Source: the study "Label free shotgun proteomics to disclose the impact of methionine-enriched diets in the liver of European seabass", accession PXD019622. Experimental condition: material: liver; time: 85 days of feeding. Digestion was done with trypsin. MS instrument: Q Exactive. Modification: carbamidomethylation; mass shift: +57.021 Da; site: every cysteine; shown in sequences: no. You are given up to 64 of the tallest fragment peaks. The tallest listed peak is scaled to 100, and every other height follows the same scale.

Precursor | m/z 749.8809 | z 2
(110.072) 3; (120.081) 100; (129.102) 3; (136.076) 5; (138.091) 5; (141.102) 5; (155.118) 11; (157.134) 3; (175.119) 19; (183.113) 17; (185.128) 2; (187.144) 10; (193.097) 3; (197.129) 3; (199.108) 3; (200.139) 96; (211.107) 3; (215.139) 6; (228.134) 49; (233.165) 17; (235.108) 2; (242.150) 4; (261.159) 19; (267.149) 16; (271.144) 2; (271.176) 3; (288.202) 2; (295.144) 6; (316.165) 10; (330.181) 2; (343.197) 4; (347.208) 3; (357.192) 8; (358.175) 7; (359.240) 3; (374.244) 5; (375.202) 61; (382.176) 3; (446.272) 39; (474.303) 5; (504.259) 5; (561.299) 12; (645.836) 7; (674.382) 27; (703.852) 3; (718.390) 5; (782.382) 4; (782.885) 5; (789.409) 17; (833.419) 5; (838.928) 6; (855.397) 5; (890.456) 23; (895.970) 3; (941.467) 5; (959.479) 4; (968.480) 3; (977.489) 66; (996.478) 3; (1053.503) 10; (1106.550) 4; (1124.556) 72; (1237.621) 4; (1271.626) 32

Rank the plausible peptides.
NLFFSTDIDSAIR
Assignment confidence: confident

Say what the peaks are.
120.081 (immonium F), 157.134 (internal AI-CO), 175.119 (y1+), 185.128 (internal AI), 200.139 (a2+), 211.107 (b2-NH3+), 228.134 (b2+), 235.108 (internal FS), 267.149 (internal FF-CO), 271.176 (y2-NH3+), 288.202 (y2+), 295.144 (internal FF), 347.208 (a3+), 357.192 (b3-H2O+), 358.175 (b3-NH3+), 359.240 (y3+), 375.202 (b3+), 382.176 (internal FFS), 446.272 (y4+), 504.259 (b4-H2O+), 561.299 (y5+), 674.382 (y6+), 789.409 (y7+), 890.456 (y8+), 959.479 (y9-H2O+), 977.489 (y9+), 1106.550 (y10-H2O+), 1124.556 (y10+), 1271.626 (y11+)
Likely interfering peptide: LFLAGYDLTPTMR (2+, m/z 749.39): 261.159 (b2+), 374.244 (b3+), 718.390 (y6+), 833.419 (y7+), 996.478 (y8+), 1053.503 (y9+), 1237.621 (y11+)